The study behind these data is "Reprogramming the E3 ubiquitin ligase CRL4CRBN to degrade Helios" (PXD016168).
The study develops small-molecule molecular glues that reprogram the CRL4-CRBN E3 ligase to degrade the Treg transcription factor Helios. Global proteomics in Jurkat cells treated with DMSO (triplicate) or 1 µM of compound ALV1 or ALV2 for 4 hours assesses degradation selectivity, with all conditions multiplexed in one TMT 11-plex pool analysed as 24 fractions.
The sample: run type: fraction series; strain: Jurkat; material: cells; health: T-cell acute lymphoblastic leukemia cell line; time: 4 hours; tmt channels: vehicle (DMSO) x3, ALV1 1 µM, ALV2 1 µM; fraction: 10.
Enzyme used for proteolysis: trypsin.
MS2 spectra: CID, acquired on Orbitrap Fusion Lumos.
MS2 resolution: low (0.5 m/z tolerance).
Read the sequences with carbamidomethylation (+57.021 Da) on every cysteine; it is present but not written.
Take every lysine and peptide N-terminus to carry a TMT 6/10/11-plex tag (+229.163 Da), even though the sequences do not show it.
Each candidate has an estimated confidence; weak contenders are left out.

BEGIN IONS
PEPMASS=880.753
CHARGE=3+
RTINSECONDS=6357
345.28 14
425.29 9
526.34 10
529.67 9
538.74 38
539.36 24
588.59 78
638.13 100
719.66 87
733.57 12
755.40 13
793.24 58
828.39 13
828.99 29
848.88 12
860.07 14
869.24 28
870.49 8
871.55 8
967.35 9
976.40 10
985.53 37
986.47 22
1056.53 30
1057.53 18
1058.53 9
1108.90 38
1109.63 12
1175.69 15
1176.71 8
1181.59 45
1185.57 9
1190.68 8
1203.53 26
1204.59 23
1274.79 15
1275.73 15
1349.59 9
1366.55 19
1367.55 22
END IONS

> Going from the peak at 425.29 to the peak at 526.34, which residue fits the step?
A residue mass of 101.05, that of threonine (T), matches the observed gap of 101.05.

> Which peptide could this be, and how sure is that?
DPPPPGTQGVVYFADDDNTYSR 0.99

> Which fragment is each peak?
425.29 y3
526.34 y4
755.40 y6
870.49 y7
985.53 y8
1056.53 y9
1203.53 y10
1366.55 y11
345.28 b1
539.36 b3
1175.69 b10
588.59 b10²⁺
1274.79 b11
638.13 b11²⁺
719.66 b12²⁺
793.24 b13²⁺
828.39 b14²⁺
1108.90 b19²⁺
967.35 y8-H2O
1185.57 y10-H2O
1349.59 y11-NH3
733.57 y12²⁺ or b5
986.47 y8 13C
1057.53 y9 13C
1176.71 b10 13C
1204.59 y10 13C
1275.73 b11 13C

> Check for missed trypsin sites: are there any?
Missed cleavages: none.